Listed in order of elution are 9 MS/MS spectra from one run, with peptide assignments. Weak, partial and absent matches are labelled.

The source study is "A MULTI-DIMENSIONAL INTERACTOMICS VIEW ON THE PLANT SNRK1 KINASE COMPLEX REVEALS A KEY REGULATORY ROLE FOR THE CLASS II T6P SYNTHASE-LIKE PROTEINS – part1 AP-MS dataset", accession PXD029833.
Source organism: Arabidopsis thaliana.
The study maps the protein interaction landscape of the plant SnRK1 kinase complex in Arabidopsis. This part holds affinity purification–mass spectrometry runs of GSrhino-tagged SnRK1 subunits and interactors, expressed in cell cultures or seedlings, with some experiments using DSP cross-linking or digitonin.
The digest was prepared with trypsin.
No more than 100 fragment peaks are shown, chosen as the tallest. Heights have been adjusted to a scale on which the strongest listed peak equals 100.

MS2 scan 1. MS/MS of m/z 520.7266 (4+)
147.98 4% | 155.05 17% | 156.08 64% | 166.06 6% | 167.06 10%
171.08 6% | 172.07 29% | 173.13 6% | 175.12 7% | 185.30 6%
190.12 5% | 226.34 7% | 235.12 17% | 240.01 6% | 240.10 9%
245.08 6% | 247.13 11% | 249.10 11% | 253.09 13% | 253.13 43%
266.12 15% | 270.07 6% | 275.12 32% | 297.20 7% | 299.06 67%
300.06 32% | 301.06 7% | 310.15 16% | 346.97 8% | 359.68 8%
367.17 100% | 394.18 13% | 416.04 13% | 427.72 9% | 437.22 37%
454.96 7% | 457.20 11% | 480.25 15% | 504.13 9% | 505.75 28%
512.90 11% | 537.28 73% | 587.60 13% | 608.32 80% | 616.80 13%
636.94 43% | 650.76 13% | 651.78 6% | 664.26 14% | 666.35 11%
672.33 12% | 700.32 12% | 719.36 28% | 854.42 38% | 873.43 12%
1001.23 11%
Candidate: GNDEQHDHHHHQAGLGGPH
Reliability: 99%
Measured neutral mass: 2078.877 Da
Peak annotations: b2-NH3 at 155.05, y1 at 156.08, b2 at 172.07, y2-H2O at 235.12, DE internal at 245.08, HH-CO internal at 247.13, HD internal at 253.09, y2 at 253.13, QH internal at 266.12, b3-NH3 at 270.07, HH internal at 275.12, y3 at 310.15, y4 at 367.17, y9++ at 437.22, y5 at 480.25, y10++ at 505.75, y14+++ at 512.90, y6 at 537.28, y7 at 608.32, y17+++ at 636.94, b11-NH3++ at 664.26, y13++ at 700.32, y9 at 873.43

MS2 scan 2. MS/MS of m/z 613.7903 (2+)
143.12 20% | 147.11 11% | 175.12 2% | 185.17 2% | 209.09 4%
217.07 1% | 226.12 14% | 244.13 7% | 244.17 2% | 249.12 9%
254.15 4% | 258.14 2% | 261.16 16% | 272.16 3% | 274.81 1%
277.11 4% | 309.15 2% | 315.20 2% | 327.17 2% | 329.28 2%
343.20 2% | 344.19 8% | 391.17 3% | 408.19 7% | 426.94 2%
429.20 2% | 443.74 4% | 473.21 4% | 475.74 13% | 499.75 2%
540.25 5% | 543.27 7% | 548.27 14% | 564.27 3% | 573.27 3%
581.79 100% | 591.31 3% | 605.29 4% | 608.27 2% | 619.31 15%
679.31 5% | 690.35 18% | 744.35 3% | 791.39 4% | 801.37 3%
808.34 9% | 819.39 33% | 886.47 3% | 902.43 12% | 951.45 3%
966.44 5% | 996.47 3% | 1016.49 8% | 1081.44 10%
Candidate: FEK(me)EAAEM(ox)NK
Reliability: 85%
Measured neutral mass: 1225.566 Da
Peak annotations: y1 at 147.11, y2-NH3 at 244.13, EK(me)-CO internal at 244.17, a2 at 249.12, EK(me)-H2O internal at 254.15, y2 at 261.16, EK(me) internal at 272.16, K(me)EA internal at 343.20, y3-CH4SO at 344.19, y3-NH3 at 391.17, y3 at 408.19, y8-CH4SO++ at 443.74, y8++ at 475.74, y9++ at 540.25, b4 at 548.27, parent-CH4SO++ at 581.79, a5 at 591.31, y5 at 608.27, b5 at 619.31, y6 at 679.31, b6 at 690.35, y7-CH4SO at 744.35, a7 at 791.39, b7-H2O at 801.37, y7 at 808.34, b7 at 819.39, y8-CH4SO at 886.47, b8-CH4SO at 902.43

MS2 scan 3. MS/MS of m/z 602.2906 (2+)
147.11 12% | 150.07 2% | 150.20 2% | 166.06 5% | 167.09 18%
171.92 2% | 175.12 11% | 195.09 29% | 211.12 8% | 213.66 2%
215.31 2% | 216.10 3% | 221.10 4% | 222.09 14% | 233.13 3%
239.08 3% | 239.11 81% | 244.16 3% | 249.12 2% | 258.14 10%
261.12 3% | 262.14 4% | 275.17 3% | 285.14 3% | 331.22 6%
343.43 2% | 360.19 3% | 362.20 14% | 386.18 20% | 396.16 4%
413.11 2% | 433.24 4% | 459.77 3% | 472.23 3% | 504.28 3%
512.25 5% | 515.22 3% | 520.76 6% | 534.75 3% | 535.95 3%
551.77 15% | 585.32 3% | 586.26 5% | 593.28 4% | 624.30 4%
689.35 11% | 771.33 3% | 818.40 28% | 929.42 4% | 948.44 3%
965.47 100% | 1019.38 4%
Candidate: THFEANAASQK
Reliability: 99%
Measured neutral mass: 1202.567 Da
Peak annotations: y1 at 147.11, a2 at 211.12, SQ internal at 216.10, b2-H2O at 221.10, b2 at 239.11, y2-NH3 at 258.14, y2 at 275.17, HF internal at 285.14, y3 at 362.20, b3 at 386.18, y4 at 433.24, y5 at 504.28, b4 at 515.22, y10++ at 551.77, b5 at 586.26, parent-H2O++ at 593.28, y7 at 689.35, y8 at 818.40, y9-NH3 at 948.44, y9 at 965.47

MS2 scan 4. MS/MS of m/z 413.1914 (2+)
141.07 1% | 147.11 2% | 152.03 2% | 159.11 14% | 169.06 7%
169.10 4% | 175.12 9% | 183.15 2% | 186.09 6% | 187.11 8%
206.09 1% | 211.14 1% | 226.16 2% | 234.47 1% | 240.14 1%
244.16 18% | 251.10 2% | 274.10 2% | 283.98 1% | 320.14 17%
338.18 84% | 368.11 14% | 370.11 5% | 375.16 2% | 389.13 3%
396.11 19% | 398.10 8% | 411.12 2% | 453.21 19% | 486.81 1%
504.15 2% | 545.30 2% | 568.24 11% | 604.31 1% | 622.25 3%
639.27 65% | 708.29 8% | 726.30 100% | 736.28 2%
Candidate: VSADDYR
Reliability: 99%
Measured neutral mass: 824.368 Da
Peak annotations: a2 at 159.11, b2-H2O at 169.10, y1 at 175.12, b2 at 187.11, b3-H2O at 240.14, SAD internal at 274.10, y2 at 338.18, SADD internal at 389.13, y3 at 453.21, y4 at 568.24, y5-NH3 at 622.25, y5 at 639.27, y6-H2O at 708.29, y6 at 726.30

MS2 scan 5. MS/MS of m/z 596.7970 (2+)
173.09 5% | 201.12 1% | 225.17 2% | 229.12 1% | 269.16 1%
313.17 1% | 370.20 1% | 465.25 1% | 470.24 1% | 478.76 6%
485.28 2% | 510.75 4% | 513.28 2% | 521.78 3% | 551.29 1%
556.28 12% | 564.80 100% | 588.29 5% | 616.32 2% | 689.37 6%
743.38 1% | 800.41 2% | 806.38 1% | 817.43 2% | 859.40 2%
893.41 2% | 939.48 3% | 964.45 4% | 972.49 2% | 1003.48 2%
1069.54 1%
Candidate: RINEM(ox)FGRPG
Reliability: 60%
Measured neutral mass: 1191.579 Da
Peak annotations: y2 at 173.09, a4 at 485.28, b8++ at 510.75, b4 at 513.28, parent-CH4SO++ at 564.80, parent-NH3++ at 588.29, y6-CH4SO at 616.32, b6-CH4SO at 743.38, b7-CH4SO at 800.41, y8-CH4SO at 859.40, y9-CH4SO at 972.49, b8-NH3 at 1003.48

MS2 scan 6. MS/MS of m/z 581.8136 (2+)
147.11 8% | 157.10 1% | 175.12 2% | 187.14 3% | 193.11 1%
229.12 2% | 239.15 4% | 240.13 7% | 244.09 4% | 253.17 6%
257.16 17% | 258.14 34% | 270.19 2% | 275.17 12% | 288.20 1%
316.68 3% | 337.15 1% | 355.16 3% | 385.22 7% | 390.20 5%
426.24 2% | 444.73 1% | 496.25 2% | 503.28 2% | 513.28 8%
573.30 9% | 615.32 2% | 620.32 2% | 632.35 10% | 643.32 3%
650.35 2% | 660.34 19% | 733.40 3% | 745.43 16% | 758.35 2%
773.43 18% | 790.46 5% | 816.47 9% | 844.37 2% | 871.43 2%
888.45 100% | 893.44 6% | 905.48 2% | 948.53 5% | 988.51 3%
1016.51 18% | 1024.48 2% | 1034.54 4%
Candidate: LRDQFLDQK
Reliability: 99%
Measured neutral mass: 1161.613 Da
Peak annotations: y1 at 147.11, LD internal at 229.12, DQ internal at 244.09, b2-NH3 at 253.17, y2-H2O at 257.16, y2-NH3 at 258.14, b2 at 270.19, y2 at 275.17, b3 at 385.22, y3 at 390.20, b7++ at 444.73, b4-NH3 at 496.25, y4 at 503.28, b4 at 513.28, parent-NH3++ at 573.30, a5 at 632.35, b5-NH3 at 643.32, y5 at 650.35, b5 at 660.34, a6 at 745.43, b6 at 773.43, b7-NH3 at 871.43, b7 at 888.45, y7 at 893.44, b8 at 1016.51

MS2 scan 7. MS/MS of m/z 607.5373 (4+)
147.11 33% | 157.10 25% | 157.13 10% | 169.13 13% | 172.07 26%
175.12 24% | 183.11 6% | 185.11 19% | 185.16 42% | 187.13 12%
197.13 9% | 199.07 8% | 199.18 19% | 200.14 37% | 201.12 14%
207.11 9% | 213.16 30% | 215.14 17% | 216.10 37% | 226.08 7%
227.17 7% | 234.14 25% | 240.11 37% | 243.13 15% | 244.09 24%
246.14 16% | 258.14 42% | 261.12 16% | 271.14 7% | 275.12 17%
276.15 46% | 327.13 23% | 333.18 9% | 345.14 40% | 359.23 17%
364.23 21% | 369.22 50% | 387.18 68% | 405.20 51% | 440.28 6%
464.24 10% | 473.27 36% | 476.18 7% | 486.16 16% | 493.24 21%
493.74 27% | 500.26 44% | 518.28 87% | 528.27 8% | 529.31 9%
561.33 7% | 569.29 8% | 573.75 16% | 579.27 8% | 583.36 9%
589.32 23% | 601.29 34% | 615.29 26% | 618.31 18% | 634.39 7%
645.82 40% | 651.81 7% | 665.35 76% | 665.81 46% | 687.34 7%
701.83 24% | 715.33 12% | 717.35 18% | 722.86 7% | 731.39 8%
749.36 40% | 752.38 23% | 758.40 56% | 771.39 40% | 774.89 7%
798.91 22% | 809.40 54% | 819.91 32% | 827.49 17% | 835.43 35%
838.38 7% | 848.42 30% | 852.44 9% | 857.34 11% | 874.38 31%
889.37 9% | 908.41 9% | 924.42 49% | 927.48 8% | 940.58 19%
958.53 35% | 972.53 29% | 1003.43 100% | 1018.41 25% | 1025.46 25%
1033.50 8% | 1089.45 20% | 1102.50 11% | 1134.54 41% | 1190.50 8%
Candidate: IAKPVMNHYM(ox)EATDGSFIEEK via the M+1 peak
Reliability: 35%
Competing matches: IAKPVMN(deam)HYM(ox)EATDGSFIEEK - 25%; IAKPVM(ox)N(deam)HYMEATDGSFIEEK - 20%
Measured neutral mass: 2426.120 Da (M+1 peak)
Peak annotations under the best match: y1 at 147.11, a2 at 157.13, b4-NH3++ at 197.13, y2-H2O at 258.14, y2 at 276.15, y5++ at 333.18, ATDG internal at 345.14, y3-H2O at 387.18, y3 at 405.20, y4 at 518.28, PVMNH internal at 579.27, b10++ at 601.29, y5 at 665.35, b11++ at 665.81, y6 at 752.38, y7 at 809.40, y8 at 924.42, y9 at 1025.46

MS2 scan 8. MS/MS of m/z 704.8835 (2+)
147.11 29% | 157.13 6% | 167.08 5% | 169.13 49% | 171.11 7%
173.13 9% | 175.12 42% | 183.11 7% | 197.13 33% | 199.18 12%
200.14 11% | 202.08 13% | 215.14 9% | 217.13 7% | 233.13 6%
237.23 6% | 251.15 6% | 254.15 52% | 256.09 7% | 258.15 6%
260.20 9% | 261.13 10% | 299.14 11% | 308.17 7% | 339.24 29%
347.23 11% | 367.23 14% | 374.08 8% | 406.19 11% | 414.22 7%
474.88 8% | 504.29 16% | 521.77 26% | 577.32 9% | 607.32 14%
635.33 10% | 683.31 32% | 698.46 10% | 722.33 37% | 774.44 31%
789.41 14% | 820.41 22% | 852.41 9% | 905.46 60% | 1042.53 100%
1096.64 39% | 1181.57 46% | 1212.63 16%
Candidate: PVGIHMGQIESIK
Reliability: 99%
Measured neutral mass: 1407.752 Da
Peak annotations: y1 at 147.11, a2 at 169.13, GI internal at 171.11, b2 at 197.13, IH internal at 251.15, b3 at 254.15, y2 at 260.20, GIH internal at 308.17, a4 at 339.24, y3 at 347.23, b4 at 367.23, b5 at 504.29, y9++ at 521.77, b6 at 635.33, y7 at 774.44, b8 at 820.41, y8 at 905.46, y9 at 1042.53, y11 at 1212.63

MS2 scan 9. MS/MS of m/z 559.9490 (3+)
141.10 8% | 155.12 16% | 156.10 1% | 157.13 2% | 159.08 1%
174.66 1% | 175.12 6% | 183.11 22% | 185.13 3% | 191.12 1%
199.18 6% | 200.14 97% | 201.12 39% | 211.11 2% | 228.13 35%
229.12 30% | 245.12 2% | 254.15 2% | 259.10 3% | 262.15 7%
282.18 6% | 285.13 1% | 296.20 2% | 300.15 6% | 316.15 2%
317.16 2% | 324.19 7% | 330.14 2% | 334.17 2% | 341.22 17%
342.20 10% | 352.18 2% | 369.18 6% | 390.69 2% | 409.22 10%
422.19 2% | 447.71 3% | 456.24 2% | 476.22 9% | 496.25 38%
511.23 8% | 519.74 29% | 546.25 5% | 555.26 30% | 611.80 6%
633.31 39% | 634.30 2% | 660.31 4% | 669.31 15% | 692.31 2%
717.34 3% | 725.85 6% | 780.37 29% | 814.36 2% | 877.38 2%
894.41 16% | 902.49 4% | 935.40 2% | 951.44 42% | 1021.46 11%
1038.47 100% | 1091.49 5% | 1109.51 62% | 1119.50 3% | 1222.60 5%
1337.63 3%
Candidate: NLLDLASGNFHSFSR
Reliability: 99%
Measured neutral mass: 1676.825 Da
Peak annotations: LA-CO internal at 157.13, AS internal at 159.08, y1 at 175.12, LA internal at 185.13, a2 at 200.14, LD-CO internal at 201.12, b2-NH3 at 211.11, b2 at 228.13, LD internal at 229.12, y2-NH3 at 245.12, SGN internal at 259.10, y2 at 262.15, FH internal at 285.13, DLA internal at 300.15, y5++ at 317.16, b3-NH3 at 324.19, ASGN internal at 330.14, b3 at 341.22, y6++ at 390.69, y3 at 409.22, y7++ at 447.71, b4 at 456.24, y8++ at 476.22, y4 at 496.25, y9-NH3++ at 511.23, y9++ at 519.74, y10-H2O++ at 546.25, y10++ at 555.26, y11++ at 611.80, y5 at 633.31, y12-H2O++ at 660.31, y12++ at 669.31, y13-NH3++ at 717.34, y13++ at 725.85, y6 at 780.37, y7-NH3 at 877.38, y7 at 894.41, y8 at 951.44, y9 at 1038.47, y10-H2O at 1091.49, y10 at 1109.51, y11 at 1222.60, y12 at 1337.63